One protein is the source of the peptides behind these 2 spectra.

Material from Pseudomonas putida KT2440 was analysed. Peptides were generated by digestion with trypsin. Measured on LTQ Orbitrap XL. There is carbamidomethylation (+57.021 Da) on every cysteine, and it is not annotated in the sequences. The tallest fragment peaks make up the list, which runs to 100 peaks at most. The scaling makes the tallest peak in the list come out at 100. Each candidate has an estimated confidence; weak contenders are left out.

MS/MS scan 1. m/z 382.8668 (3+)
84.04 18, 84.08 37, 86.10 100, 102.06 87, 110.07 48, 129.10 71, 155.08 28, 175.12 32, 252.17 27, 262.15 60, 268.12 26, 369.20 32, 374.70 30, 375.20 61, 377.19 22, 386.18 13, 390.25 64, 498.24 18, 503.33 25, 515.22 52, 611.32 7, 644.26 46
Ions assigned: imm E-H2O at 84.04 | imm K-NH3 at 84.08 | imm L/I at 86.10 | imm E at 102.06 | y1 at 175.12 | y4^2 at 252.17 | y2 at 262.15 | prec-NH3^3 at 377.19 | b3 at 386.18 | y3 at 390.25 | y4 at 503.33 | b4 at 515.22 | b5 at 644.26
Suggested sequence: RDNEELKSR [0.99]

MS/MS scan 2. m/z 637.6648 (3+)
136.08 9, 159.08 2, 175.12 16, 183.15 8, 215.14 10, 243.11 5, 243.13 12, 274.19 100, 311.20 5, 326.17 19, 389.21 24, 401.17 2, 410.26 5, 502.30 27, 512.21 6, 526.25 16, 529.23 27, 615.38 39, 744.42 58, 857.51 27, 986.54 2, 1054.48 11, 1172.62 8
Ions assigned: b2 at 159.08 | y1 at 175.12 | internal EI-CO at 215.14 | internal QN at 243.11 | internal EI at 243.13 | y2 at 274.19 | internal PLD at 326.17 | y3 at 389.21 | b4 at 401.17 | y4 at 502.30 | b5-NH3 at 512.21 | internal PLDAE at 526.25 | b5 at 529.23 | y5 at 615.38 | y6 at 744.42 | y7 at 857.51 | y8 at 986.54 | b10 at 1054.48 | y10 at 1172.62
Suggested sequence: SAQNQPLDAEIELLDVR [0.99]

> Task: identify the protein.
Motility protein fimV (fimV, Q88LE1).

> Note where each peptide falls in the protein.
SAQNQPLDAEIELLDVR (34-50), RDNEELKSR (298-306).

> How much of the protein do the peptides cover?
26 of 911 amino acid residues (3%).